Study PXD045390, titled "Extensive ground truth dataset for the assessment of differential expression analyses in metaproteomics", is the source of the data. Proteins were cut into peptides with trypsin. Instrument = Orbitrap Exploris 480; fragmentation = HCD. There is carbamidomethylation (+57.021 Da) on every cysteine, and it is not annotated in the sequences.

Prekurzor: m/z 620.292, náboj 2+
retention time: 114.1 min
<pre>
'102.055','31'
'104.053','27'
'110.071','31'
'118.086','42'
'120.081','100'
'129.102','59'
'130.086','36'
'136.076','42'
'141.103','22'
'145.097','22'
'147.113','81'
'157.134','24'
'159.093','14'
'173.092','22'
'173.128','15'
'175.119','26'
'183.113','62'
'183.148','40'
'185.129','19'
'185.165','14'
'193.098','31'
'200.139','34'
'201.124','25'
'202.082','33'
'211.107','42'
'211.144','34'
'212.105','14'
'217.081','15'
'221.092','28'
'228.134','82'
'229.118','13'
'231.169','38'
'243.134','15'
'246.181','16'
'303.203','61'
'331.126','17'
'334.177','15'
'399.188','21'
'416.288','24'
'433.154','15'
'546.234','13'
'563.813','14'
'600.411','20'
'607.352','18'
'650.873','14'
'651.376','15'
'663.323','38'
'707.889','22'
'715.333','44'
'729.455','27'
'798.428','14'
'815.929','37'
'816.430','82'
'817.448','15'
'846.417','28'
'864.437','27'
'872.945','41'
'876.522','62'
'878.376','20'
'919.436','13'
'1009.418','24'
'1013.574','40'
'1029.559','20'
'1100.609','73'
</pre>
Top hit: GYIENPM[Oxidation]GMLV 95%; or GYIENPMGM[Oxidation]LV 5%
The site of the modification is ambiguous.
PTMs: oxidation on M7 | Elemental formula: C54H86N12O17S2 | Calculated mass: 1238.5675 Da | Share of listed intensity explained: 17% | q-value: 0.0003 | Residues whose order the peaks leave open: G1-Y2, E4-N5, P6-G8
Peak labels (first sequence): {"Imm-E": 102.06, "Imm-M": 104.05, "y1": 118.09, "Imm-Y": 136.08, "a2": 193.10, "b2": 221.09, "y2": 231.17, "b3": 334.18, "y6": 663.32, "b8": 878.38, "b9": 1009.42}
Probably mixed in: INSENSLSHFEALLGVK, 3+, precursor 619.99. Ions: y1 147.11, b2 228.13, y2 246.18, y3 303.20, y4 416.29, y6 600.41, y7 729.46, y8 876.52, y9 1013.57, y10 1100.61